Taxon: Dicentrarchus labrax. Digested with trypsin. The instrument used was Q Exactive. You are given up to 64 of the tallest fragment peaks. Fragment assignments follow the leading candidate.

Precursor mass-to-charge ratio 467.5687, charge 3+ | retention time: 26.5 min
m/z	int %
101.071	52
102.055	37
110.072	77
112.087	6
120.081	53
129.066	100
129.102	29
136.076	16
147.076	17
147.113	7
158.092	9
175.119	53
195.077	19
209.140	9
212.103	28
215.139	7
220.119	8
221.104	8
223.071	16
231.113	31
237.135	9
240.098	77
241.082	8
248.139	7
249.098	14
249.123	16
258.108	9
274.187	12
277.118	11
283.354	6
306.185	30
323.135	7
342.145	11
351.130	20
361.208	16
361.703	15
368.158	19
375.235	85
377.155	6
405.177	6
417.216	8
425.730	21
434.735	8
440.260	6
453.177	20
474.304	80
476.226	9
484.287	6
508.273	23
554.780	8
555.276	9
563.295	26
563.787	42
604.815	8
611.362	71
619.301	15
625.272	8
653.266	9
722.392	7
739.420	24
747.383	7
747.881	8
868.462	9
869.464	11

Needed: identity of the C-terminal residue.
Arginine, i.e. R.

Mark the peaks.
175.119	y1+ +R
274.187	y2+ +V
375.235	y3+ +T
474.304	y4+ +V
611.362	y5+ +H
306.185	y5++
739.420	y6+ +Q
868.462	y7+ +E
434.735	y7++
508.273	y8++ +F
258.108	b2+ +EQ
158.092	y1-NH3+
722.392	y6-NH3+
361.208	y6-H2O++
361.703	y6-NH3++
425.730	y7-H2O++
563.295	y9-H2O++
563.787	y9-NH3++
240.098	b2-H2O+
241.082	b2-NH3+
368.158	b3-H2O+
102.055	a1+
209.140	int(HV-CO)
237.135	int(HV)
249.123	int(FE-CO)
277.118	int(FE)
405.177	int(QFE)
101.071	imm. Q
110.072	imm. H
112.087	imm. R-NH3
120.081	imm. F

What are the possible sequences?
EQQFEQHVTVR
ID confidence: 0.99

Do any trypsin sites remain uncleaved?
No missed sites.

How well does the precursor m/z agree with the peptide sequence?
From the calculated m/z, 467.5688, an error of -0.1 ppm follows.